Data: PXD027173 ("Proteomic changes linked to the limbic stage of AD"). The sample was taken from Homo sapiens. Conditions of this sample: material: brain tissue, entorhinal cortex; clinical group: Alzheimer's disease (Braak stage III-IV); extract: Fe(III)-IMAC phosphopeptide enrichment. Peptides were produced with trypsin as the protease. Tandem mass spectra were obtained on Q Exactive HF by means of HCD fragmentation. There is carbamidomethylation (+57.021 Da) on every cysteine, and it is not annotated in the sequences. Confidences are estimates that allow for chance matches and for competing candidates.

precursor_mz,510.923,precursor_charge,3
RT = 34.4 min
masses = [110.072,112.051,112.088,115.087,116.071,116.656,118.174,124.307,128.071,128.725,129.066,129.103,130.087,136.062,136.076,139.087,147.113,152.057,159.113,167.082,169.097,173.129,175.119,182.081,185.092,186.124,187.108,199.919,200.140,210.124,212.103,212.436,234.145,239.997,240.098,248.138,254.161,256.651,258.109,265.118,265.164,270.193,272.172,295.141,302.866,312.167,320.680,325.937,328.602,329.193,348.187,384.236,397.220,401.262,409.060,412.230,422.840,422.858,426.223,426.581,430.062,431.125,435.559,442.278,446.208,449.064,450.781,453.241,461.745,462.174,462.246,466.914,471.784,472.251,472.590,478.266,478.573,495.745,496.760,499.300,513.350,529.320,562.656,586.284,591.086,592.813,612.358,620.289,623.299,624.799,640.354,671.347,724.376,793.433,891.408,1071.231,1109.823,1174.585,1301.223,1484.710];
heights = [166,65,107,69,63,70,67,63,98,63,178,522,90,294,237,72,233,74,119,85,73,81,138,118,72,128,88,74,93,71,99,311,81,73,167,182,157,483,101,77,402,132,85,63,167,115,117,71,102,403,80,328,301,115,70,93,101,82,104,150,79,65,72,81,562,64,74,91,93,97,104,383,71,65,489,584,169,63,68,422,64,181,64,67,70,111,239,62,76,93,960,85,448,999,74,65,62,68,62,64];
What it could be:
  RLNQQPS(+79.97)QGLGPR - 0.99
PTMs: phosphorylation on S7; Theoretical neutral mass: 1529.7464 Da; Matched intensity: 40%; Bonds covered: 9 of 12; Protein match: Guanine nucleotide-binding protein-like 1 (GNL1, P36915); Protein's organism: Homo sapiens; Neutral mass: 1529.747 Da; Residues whose order the peaks leave open: R1-L2, P6-Q8
Marked peaks: 112.09 imm R-NH3; 175.12 y1; 248.14 b4-NH3++; 254.16 y2-H2O; 256.65 b4++; 270.19 b2; 272.17 y2; 312.17 y3-NH3; 320.68 b5++; 329.19 y3; 384.24 b3; 397.22 y8-H3PO4++; 442.28 y4; 446.21 y8++; 478.27 p-H3PO4+++; 499.30 y5; 612.36 a5; 640.35 b5; 793.43 y8-H3PO4; 891.41 y8